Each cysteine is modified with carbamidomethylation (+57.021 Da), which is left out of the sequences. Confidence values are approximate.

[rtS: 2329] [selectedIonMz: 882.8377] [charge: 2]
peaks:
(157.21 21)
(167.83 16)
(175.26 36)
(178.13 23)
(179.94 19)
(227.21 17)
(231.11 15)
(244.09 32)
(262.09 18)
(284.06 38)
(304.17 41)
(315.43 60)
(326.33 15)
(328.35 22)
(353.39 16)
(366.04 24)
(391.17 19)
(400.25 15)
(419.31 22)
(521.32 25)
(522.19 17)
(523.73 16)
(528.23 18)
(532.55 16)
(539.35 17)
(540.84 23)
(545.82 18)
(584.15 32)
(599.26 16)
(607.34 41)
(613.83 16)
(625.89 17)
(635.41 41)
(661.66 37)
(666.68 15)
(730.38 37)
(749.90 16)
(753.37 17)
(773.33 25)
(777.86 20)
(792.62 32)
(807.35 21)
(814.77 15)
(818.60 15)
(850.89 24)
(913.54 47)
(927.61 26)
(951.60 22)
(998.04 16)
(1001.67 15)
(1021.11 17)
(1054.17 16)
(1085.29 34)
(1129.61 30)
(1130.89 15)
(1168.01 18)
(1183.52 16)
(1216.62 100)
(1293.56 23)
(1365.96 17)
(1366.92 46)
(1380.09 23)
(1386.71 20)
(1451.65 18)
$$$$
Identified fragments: 175.26 y1 | 304.17 y2 | 419.31 y3 | 635.41 y5 | 913.54 y7 | 1129.61 y9 | 1216.62 y10 | 315.43 b3 | 157.21 y1-H2O | 521.32 a5
Putative IDs:
  ADQAYSSEMM[Oxidation]DTDER - 55%
  ADQAYSSEM[Oxidation]MDTDER - 40%
The doubt is over which residue is modified.
Source protein: Uncharacterized protein DR_1314 (DR_1314, Q9RUR8)

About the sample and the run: Protein digestion was performed with trypsin. Note that fragmentation was by HCD. MS2 resolution: low (0.5 m/z tolerance).